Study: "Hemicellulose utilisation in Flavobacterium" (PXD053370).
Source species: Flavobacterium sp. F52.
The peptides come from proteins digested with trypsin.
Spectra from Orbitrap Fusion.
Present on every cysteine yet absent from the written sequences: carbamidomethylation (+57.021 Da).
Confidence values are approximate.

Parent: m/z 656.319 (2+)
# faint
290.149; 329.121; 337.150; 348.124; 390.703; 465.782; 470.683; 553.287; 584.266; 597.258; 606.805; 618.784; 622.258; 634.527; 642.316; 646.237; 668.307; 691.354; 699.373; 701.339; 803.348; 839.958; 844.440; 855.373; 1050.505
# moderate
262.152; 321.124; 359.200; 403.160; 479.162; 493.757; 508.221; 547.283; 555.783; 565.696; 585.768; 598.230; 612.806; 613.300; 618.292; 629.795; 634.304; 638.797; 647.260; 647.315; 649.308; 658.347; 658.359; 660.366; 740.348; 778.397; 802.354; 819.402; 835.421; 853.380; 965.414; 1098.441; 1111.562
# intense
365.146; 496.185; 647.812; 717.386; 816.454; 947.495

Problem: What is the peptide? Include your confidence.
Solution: SNYMVGLREDK, probability 0.99

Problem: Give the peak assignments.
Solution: y4 547.283; y5 +L 660.366; y6 +G 717.386; y6²⁺ 359.200; y7 +V 816.454; y8 +M 947.495; y9²⁺ +Y 555.783; y10²⁺ +N 612.806; b3 +SNY 365.146; b4 +M 496.185; b9 1050.505; y6-H2O 699.373; b4-NH3 479.162; a3 337.150; parent-H2O²⁺ 647.315; parent-NH3²⁺ 647.812; NYMV internal 508.221